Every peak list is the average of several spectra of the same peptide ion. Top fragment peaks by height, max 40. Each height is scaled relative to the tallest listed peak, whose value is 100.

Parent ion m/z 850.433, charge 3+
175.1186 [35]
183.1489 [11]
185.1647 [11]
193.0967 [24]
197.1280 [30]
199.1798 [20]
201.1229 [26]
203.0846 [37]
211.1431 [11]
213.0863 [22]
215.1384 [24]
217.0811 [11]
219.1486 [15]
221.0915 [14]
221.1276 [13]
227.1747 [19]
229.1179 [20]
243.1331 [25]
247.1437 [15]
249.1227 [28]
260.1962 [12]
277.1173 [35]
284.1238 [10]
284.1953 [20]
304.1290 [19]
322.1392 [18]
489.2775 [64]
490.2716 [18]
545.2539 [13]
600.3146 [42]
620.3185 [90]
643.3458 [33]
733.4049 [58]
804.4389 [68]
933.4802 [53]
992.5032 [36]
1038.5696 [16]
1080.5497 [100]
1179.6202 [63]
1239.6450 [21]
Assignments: 175.1186: y1; 489.2775: y4; 620.3185: y5; 733.4049: y6; 804.4389: y7; 933.4802: y8; 1080.5497: y9; 1179.6202: y10; 203.0846: b2; 600.3146: b6; 197.1280: int IT-H2O; 215.1384: int IT; 219.1486: int VF-CO; 247.1437: int VF; 249.1227: int FE-CO; 277.1173: int FE
Rank 1: AMVQGITQNN(+0.98)AQIVFEALMSNLR
Chance of being right: 0.50
Close rivals: AMVQGITQN(+0.98)NAQIVFEALMSNLR (confidence 0.50)
Localization is not certain.
Species: Escherichia coli

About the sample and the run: The sample was sourced from Escherichia coli. Fragmentation mode: HCD.